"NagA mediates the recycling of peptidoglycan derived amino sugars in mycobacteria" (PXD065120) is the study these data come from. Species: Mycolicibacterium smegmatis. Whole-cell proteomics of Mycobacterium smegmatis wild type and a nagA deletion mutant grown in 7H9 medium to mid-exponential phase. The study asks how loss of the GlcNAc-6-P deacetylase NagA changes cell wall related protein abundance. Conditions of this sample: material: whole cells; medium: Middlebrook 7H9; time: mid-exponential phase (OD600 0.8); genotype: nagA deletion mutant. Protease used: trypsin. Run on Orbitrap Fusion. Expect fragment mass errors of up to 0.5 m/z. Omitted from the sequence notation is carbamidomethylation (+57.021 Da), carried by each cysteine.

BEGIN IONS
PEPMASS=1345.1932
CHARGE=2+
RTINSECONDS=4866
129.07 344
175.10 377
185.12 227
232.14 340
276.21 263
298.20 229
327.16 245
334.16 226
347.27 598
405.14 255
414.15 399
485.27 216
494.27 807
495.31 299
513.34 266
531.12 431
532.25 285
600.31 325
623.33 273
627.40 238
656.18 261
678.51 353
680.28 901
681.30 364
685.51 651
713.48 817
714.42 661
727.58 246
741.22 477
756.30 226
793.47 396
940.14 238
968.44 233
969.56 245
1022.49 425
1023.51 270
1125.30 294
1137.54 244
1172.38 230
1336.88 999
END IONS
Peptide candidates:
* RGISVSLPSAGGASGGVVDSAALGEFAEK (confidence 99%)
Molecular formula: C115H189N33O41
Theoretical neutral mass: 2688.3719 Da
Mass error: -0.0 ppm
Bond coverage: 15 of 28
Residues whose order the peaks leave open: R1-I3, P8-A10, G11-V17, S20-A22, E28-K29
Annotation:
129.07 → a1 or y1-H2O
276.21 → y2
327.16 → b3
347.27 → y3
414.15 → b4
485.27 → a5
494.27 → y4
513.34 → b5
600.31 → b6
623.33 → y5
680.28 → y6
681.30 → y6 isotope
685.51 → a7
713.48 → b7
727.58 → b17++
793.47 → y7
968.44 → b10
1022.49 → y10
1023.51 → y10 isotope
1137.54 → y11
1172.38 → b26++